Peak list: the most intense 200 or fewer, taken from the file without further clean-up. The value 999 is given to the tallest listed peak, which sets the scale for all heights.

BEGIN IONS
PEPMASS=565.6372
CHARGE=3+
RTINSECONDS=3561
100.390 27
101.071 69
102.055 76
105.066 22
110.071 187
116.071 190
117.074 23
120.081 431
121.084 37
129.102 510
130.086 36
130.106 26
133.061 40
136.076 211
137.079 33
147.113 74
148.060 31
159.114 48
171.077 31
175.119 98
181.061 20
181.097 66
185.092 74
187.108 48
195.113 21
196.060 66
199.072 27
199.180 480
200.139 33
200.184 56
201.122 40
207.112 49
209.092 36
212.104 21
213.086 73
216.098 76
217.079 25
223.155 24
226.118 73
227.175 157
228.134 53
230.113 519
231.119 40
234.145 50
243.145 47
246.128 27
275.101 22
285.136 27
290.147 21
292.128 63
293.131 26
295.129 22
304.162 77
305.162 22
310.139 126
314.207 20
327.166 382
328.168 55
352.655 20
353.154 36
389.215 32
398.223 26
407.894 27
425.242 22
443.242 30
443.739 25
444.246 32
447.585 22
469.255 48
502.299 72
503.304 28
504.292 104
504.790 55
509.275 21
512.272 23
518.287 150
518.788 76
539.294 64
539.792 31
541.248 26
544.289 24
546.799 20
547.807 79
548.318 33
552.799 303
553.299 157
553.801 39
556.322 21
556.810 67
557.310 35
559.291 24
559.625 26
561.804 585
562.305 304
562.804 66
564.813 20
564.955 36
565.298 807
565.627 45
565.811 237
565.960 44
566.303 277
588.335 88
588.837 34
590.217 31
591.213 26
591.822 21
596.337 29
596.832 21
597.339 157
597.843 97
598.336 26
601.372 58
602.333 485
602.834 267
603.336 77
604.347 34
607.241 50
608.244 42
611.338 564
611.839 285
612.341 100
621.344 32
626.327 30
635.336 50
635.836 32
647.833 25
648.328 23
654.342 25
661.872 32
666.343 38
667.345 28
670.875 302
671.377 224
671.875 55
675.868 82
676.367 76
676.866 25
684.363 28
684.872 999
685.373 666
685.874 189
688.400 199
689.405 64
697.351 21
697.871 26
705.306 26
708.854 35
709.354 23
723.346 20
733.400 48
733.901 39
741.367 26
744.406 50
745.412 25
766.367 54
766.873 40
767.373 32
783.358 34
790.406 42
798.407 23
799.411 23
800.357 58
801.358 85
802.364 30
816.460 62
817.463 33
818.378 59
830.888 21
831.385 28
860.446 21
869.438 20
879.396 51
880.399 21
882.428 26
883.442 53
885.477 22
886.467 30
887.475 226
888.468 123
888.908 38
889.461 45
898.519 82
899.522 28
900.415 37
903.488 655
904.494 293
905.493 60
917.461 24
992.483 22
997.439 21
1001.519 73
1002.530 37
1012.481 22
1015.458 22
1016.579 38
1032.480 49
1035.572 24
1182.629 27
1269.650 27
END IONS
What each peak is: b12++ = 684.87; b12++ iso1 = 685.37; b10++ = 561.80; b11++ = 611.34; y2+ = 230.11; b11-H2O++ = 602.33; immonium F = 120.08; y3+ = 327.17; b10++ iso1 = 562.31; b10-H2O++ = 552.80; b11++ iso1 = 611.84; b11-H2O++ iso1 = 602.83; b12++ iso2 = 685.87; immonium H = 110.07; b10-H2O++ iso1 = 553.30; b9++ = 518.29; y3-NH3+ = 310.14; b11++ iso2 = 612.34; b12-H2O++ = 675.87; b8+ = 898.52; b11-H2O++ iso2 = 603.34; b9++ iso1 = 518.79; b12-H2O++ iso1 = 676.37; y2-NH3+ = 213.09; immonium Q = 101.07; b10++ iso2 = 562.80; y3+ iso1 = 328.17; int(IN) = 228.13; a2+ = 159.11; b13++ = 733.40; b2+ = 187.11; y2+ iso1 = 231.12; y1+ = 133.06; int(SI) = 201.12; b10-H2O++ iso2 = 553.80; b13++ iso1 = 733.90; immonium F iso1 = 121.08; int(QHS) = 353.15; int(IN-CO) = 200.14; b8+ iso1 = 899.52; b12-H2O++ iso2 = 676.87; b9+ = 1035.57; y2-H2O+ = 212.10; int(PP) = 195.11
Best candidate: VSSIRINQHSVFPPN
How sure: 0.99
Runners-up: -
Mods: none | Calculated monoisotopic mass: 1693.8900 Da | Intensity explained: 43% | Cleavages seen: 8 of 14 | Neutral mass: 1693.890 Da | Specificity: one end was not made by the enzyme | Residues the ladder does not order: V1-S2, S3-Q8

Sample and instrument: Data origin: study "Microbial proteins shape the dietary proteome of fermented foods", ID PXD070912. Sample conditions: material: tempeh; extract: SDS lysate, S-Trap tryptic peptides. Proteolysis was carried out with trypsin. Fragment spectra were generated by HCD and measured on Orbitrap Exploris 480.